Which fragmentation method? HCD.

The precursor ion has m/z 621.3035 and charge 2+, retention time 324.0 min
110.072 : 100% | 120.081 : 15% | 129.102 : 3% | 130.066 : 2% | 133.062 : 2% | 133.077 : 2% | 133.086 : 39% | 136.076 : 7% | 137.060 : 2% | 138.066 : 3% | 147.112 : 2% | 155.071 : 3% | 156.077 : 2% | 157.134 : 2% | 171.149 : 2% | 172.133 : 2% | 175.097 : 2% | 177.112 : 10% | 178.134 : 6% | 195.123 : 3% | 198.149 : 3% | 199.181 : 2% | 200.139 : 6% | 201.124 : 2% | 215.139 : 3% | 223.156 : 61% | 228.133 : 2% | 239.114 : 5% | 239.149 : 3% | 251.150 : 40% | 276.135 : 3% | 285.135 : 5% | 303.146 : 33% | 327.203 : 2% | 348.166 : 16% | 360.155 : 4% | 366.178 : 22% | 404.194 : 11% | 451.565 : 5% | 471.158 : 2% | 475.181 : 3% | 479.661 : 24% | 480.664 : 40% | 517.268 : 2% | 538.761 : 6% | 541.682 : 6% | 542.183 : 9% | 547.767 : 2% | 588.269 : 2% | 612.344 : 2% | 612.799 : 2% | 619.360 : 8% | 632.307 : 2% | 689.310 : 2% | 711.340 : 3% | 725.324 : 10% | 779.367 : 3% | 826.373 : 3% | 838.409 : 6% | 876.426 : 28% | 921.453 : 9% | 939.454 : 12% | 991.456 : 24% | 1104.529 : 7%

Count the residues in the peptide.
Its length is 10 residues.

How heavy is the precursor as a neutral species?
1240.592 Da = 2 × (m/z − 1.00728).

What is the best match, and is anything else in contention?
1) HIDPFDLTHF [99%]

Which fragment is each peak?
{"303.146": "y2 +HF", "404.194": "y3 +T", "517.268": "y4 +L", "632.307": "y5 +D", "779.367": "y6 +F", "876.426": "y7 +P", "991.456": "y8 +D", "1104.529": "y9 +I", "251.150": "b2 +HI", "366.178": "b3 +D", "725.324": "b6 +PFD", "838.409": "b7 +L", "939.454": "b8 +T", "538.761": "b9++ +H", "285.135": "y2-H2O", "348.166": "b3-H2O", "921.453": "b8-H2O", "223.156": "a2", "215.139": "LT internal", "239.114": "TH internal", "360.155": "DPF internal", "475.181": "DPFD internal", "110.072": "immonium H", "120.081": "immonium F"}

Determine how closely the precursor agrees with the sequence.
Theory gives m/z 621.3011; the error is then +3.8 ppm.